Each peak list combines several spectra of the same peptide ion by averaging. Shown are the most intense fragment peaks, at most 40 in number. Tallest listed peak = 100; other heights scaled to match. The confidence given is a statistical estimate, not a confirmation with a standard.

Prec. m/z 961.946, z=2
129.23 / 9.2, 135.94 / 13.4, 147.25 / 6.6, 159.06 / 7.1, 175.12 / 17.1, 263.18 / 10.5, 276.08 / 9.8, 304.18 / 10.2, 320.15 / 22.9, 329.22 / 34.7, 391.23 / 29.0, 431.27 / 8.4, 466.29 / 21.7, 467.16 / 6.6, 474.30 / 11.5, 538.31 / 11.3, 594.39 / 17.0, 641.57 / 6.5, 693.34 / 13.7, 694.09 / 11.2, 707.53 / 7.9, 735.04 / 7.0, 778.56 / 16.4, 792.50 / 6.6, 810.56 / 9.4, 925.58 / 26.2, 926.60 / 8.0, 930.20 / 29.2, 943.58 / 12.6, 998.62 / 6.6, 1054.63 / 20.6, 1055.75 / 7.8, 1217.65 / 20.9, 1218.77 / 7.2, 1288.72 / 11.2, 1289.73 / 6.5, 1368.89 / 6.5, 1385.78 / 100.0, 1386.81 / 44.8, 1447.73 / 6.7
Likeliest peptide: DFGAM[+15.9949]PAYEFALQHPGR
Match confidence: very strong, 99%
Theoretical neutral mass: 1921.8781 Da | Cleavages seen: 14 of 16 | Order taken from the database: D1-F2, P15-G16
Marked peaks:
129.23 / 9.2 ?, 135.94 / 13.4 ?, 147.25 / 6.6 ?, 159.06 / 7.1 ?, 175.12 / 17.1 y1, 263.18 / 10.5 b2, 276.08 / 9.8 ?, 304.18 / 10.2 ?, 320.15 / 22.9 b3, 329.22 / 34.7 y3, 391.23 / 29.0 b4, 431.27 / 8.4 ?, 466.29 / 21.7 y4, 467.16 / 6.6 y4 isotope, 474.30 / 11.5 ?, 538.31 / 11.3 b5, 594.39 / 17.0 y5, 641.57 / 6.5 ?, 693.34 / 13.7 y12++, 694.09 / 11.2 ?, 707.53 / 7.9 y6, 735.04 / 7.0 ?, 778.56 / 16.4 y7, 792.50 / 6.6 ?, 810.56 / 9.4 ?, 925.58 / 26.2 y8, 926.60 / 8.0 y8 isotope, 930.20 / 29.2 ?, 943.58 / 12.6 ?, 998.62 / 6.6 b9, 1054.63 / 20.6 y9, 1055.75 / 7.8 y9 isotope, 1217.65 / 20.9 y10, 1218.77 / 7.2 y10 isotope, 1288.72 / 11.2 y11, 1289.73 / 6.5 y11 isotope, 1368.89 / 6.5 y12-NH3, 1385.78 / 100.0 y12, 1386.81 / 44.8 y12 isotope, 1447.73 / 6.7 ?

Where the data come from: In terms of species, the sample is from Zea mays. The method of fragmentation was HCD. Fragment tolerance: 0.5 m/z.